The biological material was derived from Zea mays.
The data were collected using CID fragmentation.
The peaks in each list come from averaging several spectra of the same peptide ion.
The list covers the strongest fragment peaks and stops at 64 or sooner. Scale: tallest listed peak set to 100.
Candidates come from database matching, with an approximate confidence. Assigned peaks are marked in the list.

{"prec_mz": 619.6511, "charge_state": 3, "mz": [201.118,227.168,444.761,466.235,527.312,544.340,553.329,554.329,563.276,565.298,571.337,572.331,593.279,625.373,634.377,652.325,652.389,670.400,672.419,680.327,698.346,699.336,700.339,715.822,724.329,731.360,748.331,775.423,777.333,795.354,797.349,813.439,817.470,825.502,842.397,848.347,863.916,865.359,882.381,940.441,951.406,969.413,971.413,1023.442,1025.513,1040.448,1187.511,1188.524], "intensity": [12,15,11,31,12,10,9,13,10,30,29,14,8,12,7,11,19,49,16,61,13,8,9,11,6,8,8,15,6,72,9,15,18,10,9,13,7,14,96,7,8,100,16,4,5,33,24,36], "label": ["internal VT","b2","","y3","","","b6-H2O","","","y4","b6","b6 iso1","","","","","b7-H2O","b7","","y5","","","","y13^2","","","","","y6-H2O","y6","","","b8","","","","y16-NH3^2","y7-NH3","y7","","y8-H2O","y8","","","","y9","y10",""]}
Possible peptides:
#1 LLVTSGVFASSDDVQYR: confident
Mods: none | Theoretical neutral mass: 1855.9316 Da | Explained intensity: 69% | Order not shown by the fragments: V3-T4, S5-G6, Q15-R17